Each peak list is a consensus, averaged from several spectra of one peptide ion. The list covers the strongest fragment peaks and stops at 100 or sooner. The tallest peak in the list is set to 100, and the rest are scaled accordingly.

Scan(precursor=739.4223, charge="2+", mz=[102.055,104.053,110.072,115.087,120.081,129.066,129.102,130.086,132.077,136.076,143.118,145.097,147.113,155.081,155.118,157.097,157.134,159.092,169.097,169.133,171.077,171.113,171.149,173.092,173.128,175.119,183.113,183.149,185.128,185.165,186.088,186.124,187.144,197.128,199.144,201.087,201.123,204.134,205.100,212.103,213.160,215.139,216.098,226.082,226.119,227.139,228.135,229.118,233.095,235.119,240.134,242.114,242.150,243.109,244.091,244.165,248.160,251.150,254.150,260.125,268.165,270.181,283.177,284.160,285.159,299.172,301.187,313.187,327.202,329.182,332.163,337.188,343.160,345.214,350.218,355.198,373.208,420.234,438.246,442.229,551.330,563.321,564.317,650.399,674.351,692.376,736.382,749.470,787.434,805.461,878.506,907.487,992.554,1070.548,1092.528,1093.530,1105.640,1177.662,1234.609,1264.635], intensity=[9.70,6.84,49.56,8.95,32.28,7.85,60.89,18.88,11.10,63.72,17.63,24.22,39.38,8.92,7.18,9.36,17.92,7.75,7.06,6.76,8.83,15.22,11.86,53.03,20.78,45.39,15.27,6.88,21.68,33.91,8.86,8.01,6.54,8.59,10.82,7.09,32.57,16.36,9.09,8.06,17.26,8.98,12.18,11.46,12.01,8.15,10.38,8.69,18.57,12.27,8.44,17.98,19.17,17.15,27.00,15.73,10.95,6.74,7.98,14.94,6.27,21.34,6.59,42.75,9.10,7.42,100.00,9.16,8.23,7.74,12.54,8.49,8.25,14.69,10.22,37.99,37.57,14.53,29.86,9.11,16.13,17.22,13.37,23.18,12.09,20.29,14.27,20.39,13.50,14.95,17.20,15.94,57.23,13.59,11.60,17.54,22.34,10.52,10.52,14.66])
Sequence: ISTAINEVVLHPGK
Probability: 99%
PTMs: none
Molecular formula: C66H112N18O20
Calculated monoisotopic mass: 1476.8300 Da
Cleavages seen: 11 of 13
From protein: NAD kinase (nadK, P0A7B3)
Explained peaks: imm E = 102.055; imm H = 110.072; y1-H2O = 129.102; y1-NH3 = 130.086; y1 = 147.113; a2 = 173.128; b2-H2O = 183.113; y2-H2O = 186.124; b2 = 201.123; y2 = 204.134; internal STA-H2O = 242.114; internal STA = 260.125; y3-H2O = 283.177; b3-H2O = 284.160; b3-H2O 13C = 285.159; internal AIN = 299.172; y3 = 301.187; internal NEV = 343.160; a4 = 345.214; internal VLH = 350.218; b4-H2O = 355.198; b4 = 373.208; y4-H2O = 420.234; y4 = 438.246; internal NEVV = 442.229; y5 = 551.330; y6 = 650.399; y7 = 749.470; y8 = 878.506; y9 = 992.554; y10 = 1105.640; b11 = 1177.662

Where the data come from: Sample species: Escherichia coli. Fragmentation by HCD.